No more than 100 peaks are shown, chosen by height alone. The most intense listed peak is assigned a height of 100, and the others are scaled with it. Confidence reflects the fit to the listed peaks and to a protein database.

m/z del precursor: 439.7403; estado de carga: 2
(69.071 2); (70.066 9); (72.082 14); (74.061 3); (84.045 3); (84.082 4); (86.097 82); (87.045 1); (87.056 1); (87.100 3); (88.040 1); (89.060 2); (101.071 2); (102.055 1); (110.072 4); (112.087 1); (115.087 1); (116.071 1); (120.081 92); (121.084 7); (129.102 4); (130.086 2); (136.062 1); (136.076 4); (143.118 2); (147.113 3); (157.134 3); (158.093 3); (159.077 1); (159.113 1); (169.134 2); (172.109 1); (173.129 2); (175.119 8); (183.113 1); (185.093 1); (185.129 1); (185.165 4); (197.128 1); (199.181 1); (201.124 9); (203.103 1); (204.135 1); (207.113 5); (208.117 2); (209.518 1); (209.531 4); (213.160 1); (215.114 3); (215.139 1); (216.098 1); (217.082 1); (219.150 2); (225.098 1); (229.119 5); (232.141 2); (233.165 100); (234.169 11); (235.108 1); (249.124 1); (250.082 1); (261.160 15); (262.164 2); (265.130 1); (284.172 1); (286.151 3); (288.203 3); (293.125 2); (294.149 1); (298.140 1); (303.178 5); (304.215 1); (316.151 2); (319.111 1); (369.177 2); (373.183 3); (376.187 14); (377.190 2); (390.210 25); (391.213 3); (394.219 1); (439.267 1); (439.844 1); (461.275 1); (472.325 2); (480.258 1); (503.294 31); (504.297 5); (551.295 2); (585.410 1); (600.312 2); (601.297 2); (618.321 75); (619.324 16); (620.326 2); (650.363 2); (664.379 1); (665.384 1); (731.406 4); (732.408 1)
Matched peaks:
* 175.119 = y1 +R
* 232.141 = y2 +G
* 303.178 = y3 +A
* 390.210 = y4 +S
* 503.294 = y5 +I
* 618.321 = y6 +D
* 731.406 = y7 +I
* 261.160 = b2 +FI
* 376.187 = b3 +D
* 158.093 = y1-NH3
* 215.114 = y2-NH3
* 286.151 = y3-NH3
* 373.183 = y4-NH3
* 600.312 = y6-H2O
* 601.297 = y6-NH3
* 233.165 = a2
* 159.077 = internal-SA
* 173.129 = internal-IS-CO
* 183.113 = internal-IS-H2O
* 201.124 = internal-IS
* 216.098 = internal-SAG
* 229.119 = internal-ID
* 298.140 = internal-DIS-H2O
* 316.151 = internal-DIS
* 86.097 = immonium L/I
* 88.040 = immonium D
* 112.087 = immonium R-NH3
* 120.081 = immonium F
* 87.100 = immonium L/I isotope
* 121.084 = immonium F isotope
* 234.169 = a2 isotope
* 262.164 = b2 isotope
* 377.190 = b3 isotope
* 391.213 = y4 isotope
* 504.297 = y5 isotope
* 619.324 = y6 isotope
* 620.326 = y6 2nd isotope
* 732.408 = y7 isotope
Rank 1: FIDISAGR - firm
Mods: none; Calculated mass: 877.4658 Da; Share of listed intensity explained: 82%; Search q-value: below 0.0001; Protein's organism: Cupriavidus necator; Neutral mass: 877.466 Da; Stretches of unproven order: none

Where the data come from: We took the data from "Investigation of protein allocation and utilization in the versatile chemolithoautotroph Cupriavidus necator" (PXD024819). The sample was obtained from Cupriavidus necator H16. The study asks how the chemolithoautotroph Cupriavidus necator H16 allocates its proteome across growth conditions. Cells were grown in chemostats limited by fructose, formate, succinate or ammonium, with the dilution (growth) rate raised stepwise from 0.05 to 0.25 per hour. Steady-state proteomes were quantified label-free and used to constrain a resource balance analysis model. Conditions of this sample: strain: H16 (DSM 428); genome: GCA_000009285.2; material: whole cells; setting: chemostat steady state; medium: minimal medium, ammonium limitation (fructose carbon source); dilution rate: 0.25 per hour. The protein sample was treated with trypsin for digestion. Data were collected with HCD fragmentation on Q Exactive HF.